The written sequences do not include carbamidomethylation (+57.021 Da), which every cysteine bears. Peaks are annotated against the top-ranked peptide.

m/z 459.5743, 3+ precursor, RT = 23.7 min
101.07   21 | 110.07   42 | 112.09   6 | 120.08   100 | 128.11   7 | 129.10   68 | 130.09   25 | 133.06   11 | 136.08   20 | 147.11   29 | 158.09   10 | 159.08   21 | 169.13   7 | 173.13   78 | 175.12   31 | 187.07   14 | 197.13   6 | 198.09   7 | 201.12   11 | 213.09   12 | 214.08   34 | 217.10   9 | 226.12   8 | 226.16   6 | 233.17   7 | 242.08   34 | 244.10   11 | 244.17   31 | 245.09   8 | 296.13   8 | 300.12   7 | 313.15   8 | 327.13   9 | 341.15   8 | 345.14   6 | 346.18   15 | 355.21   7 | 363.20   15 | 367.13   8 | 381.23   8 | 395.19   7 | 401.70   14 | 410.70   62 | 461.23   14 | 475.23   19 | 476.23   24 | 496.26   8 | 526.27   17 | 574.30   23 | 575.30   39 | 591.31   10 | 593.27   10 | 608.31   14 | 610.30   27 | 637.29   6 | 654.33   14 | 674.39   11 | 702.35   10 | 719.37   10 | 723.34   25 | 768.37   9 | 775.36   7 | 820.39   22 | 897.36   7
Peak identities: 147.11 = y1; 591.31 = y5; 719.37 = y6; 201.12 = b2; 129.10 = y1-H2O; 130.09 = y1-NH3; 702.35 = y6-NH3; 173.13 = a2; 101.07 = immonium Q
Call: TVDAGTIQDSNKK
Confidence in the match: fairly high, 90%
Lower-ranked matches: none in contention
Modified residues: none
Elemental formula: C56H97N17O23
Calculated monoisotopic mass: 1375.6943 Da
Error: +4.9 ppm
Share of listed intensity explained: 22%
Cleavages seen: 4 of 12
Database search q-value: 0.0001
From protein: Uncharacterized protein (CAALFM_C111200WA, A0A1D8PF42)
Residues whose order the peaks leave open: T1-V2, D3-I7, D9-K12

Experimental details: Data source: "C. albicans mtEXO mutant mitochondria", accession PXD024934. Taxonomy: Candida albicans. Recorded for this sample: material: isolated mitochondria; extract: FASP trypsin digest. Proteolysis was carried out with trypsin. Instrument: LTQ Orbitrap Elite; fragmentation: HCD.